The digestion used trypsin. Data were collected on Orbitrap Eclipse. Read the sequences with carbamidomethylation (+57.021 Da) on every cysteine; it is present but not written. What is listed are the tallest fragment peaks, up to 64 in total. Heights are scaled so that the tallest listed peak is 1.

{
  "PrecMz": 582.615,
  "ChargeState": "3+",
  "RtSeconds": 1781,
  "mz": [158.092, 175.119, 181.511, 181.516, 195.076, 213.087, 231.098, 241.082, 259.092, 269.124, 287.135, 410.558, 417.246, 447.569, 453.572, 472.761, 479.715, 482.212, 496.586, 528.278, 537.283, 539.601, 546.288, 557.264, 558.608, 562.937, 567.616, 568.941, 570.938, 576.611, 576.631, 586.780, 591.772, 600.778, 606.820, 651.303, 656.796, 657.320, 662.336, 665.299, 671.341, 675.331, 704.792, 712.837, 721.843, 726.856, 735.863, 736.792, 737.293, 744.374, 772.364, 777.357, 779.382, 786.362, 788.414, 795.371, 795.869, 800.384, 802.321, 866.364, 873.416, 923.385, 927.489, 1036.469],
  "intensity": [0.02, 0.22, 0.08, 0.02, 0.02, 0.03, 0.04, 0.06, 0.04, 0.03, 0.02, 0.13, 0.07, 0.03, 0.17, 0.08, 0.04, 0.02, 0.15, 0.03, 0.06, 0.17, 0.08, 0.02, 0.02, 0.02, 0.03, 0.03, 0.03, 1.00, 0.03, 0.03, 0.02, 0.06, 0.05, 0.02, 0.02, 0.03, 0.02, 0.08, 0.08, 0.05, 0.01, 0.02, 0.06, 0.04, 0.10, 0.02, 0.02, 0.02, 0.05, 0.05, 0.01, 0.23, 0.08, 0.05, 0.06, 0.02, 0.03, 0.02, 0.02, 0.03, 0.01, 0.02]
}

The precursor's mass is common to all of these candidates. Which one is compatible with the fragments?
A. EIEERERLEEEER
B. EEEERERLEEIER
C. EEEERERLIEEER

Answer: B, EEEERERLEEIER. b and y ions with a match: 5 for A, 15 for B and 12 for C.

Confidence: high, 99%
What each peak is: prec-H2O 3+ = 576.611; b12 2+ = 786.362; y1 = 175.119; y12 3+ = 539.601; y10 3+ = 453.572; y11 3+ = 496.586; y11-NH3 2+ = 735.863; y7 2+ = 472.761; y10-NH3 2+ = 671.341; b10 2+ = 665.299; y4 = 546.288; y6 = 788.414; y3 = 417.246; b9 2+ = 600.778; b11 2+ = 721.843; b2-H2O = 241.082; y8 2+ = 537.283; y5 = 675.331; b12-H2O 2+ = 777.357; y9-NH3 2+ = 606.820; b7 2+ = 479.715; a2 = 231.098; b2 = 259.092; y5-H2O = 657.320; y4-H2O = 528.278; b6 = 802.321; y1-NH3 = 158.092; y12-NH3 2+ = 800.384; prec 2+ = 873.416; b11-H2O 2+ = 712.837; y11 2+ = 744.374; b9-H2O 2+ = 591.772; y2-NH3 = 287.135; y7-NH3 = 927.489